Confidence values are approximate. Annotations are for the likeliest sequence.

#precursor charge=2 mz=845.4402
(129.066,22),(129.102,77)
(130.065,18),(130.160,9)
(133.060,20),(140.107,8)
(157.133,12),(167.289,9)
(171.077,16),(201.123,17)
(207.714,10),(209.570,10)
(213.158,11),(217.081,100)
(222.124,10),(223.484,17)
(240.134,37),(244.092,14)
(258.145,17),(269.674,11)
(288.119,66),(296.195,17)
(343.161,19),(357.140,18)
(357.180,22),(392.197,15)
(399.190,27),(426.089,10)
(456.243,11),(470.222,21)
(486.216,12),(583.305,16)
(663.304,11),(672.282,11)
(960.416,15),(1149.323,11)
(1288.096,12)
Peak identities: 133.06 is y1+ | 392.20 is y3+ | 217.08 is b2+ | 288.12 is b3+ | 470.22 is b5-H2O+ | 583.31 is b6-H2O+ | 343.16 is internal-VNE | 357.18 is internal-NEI | 456.24 is internal-LVNE | 486.22 is internal-NEIE
Peptide call: TDAISILVNEIEKMN (confidence 0.90)
Molecular formula: C72H124N18O26S; Error: +0.2 ppm; Explained intensity: 40%; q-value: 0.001; Organism: Priestia megaterium; Precursor neutral mass: 1688.866 Da; Stretches of unproven order: T1-D2, I4-E12, K13-M14

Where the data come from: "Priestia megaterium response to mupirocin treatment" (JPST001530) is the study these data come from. The sample originates from Priestia megaterium NBRC 15308 = ATCC 14581. The study examines the expression of two isoleucyl-tRNA synthetase genes (ileS1, constitutive; ileS2, stress-induced and conferring mupirocin resistance) in Priestia megaterium. Cells were grown under control conditions and with mupirocin, and their proteomes were analysed. Experimental condition: strain: NBRC 15308 (ATCC 14581). Digestion was done with trypsin. Acquisition was done on Q Exactive.